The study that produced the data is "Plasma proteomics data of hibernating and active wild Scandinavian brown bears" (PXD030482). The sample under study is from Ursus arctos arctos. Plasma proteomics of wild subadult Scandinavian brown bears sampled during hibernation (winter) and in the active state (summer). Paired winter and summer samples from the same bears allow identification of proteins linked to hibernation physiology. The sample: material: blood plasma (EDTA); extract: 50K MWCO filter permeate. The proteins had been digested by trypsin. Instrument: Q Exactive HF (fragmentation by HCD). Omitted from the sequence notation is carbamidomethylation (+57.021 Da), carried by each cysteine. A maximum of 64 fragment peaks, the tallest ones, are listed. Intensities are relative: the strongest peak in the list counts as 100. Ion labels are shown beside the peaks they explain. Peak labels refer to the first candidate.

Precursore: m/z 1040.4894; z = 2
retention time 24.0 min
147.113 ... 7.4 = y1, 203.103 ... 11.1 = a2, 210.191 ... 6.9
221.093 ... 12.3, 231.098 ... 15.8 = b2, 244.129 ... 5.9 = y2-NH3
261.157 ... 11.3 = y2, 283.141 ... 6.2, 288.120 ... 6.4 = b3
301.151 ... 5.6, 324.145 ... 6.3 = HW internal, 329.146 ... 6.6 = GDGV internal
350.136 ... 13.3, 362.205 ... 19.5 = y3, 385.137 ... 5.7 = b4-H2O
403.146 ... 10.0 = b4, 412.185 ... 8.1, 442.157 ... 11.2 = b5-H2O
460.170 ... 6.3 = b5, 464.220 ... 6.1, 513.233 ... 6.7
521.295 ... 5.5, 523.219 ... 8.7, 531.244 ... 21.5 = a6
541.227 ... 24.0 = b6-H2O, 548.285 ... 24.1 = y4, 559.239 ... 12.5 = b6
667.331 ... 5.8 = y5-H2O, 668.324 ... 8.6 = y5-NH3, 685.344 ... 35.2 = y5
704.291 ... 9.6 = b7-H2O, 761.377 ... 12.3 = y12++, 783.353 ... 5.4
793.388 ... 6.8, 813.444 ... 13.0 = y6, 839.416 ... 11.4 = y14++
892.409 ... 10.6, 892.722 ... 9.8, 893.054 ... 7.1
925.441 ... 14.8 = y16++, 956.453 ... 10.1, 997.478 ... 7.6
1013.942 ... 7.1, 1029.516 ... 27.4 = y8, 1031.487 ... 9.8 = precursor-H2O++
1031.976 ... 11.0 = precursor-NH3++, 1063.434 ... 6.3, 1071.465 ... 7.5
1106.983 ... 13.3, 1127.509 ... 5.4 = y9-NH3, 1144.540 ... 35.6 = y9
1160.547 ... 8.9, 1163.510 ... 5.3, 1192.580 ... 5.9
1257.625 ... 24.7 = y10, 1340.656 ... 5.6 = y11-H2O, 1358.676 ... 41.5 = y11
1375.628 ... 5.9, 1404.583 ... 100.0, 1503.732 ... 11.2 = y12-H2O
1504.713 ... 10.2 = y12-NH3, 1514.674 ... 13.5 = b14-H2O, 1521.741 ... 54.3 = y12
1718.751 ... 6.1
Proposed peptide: TEGDGVYTLN[+0.9840]SEKHWTNK
Estimated probability: 99%
Modified residues: deamidation on N10; Calculated mass: 2078.9545 Da; Precursor mass error: +4.7 ppm; Intensity explained: 65%; Bond coverage: 15 of 17; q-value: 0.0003